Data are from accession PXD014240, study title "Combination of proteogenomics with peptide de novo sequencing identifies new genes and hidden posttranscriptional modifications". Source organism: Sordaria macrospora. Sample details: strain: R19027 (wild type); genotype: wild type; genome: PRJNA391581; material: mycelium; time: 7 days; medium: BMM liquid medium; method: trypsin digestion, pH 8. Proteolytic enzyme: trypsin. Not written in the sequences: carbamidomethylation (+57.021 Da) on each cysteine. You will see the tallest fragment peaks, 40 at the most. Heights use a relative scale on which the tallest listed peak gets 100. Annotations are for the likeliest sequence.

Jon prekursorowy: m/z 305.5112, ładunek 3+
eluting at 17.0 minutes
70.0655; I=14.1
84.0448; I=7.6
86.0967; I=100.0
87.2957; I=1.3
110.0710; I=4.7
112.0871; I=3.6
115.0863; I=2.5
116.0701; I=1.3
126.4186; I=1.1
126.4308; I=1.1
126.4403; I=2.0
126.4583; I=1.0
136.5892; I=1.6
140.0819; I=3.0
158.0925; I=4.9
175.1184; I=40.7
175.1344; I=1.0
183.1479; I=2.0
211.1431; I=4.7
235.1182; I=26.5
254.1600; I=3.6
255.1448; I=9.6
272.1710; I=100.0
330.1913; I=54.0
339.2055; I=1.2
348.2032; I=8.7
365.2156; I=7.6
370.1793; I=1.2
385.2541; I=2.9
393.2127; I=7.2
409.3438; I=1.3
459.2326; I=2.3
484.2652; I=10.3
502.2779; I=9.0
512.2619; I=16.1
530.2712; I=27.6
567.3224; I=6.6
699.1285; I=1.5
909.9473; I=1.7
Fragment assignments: 70.0655 -> Imm-P, 86.0967 -> Imm-L/I, 110.0710 -> Imm-H, 112.0871 -> Imm-R-NH3, 136.5892 -> y2(2+), 158.0925 -> y1-NH3, 175.1184 -> y1, 183.1479 -> internal-PL-CO, 211.1431 -> internal-PL, 235.1182 -> b2, 254.1600 -> y2-H2O, 255.1448 -> y2-NH3, 272.1710 -> y2, 330.1913 -> b3-H2O, 348.2032 -> b3, 385.2541 -> y3, 393.2127 -> internal-PLE[-18.0106]A, 459.2326 -> b4, 502.2779 -> a5, 512.2619 -> b5-H2O, 530.2712 -> b5, 567.3224 -> y5
ID: HPLE[-18.0106]ALPR
Certainty: highly likely
Mods: dehydration on E4; Calculated mass: 913.5134 Da; Share of listed intensity explained: 91%; Cleavages seen: 6 of 7; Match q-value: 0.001; Source protein: Uncharacterized protein (SMACR_02671, A0A8S9A356); Residues: 245-252; Observed mass: 913.512 Da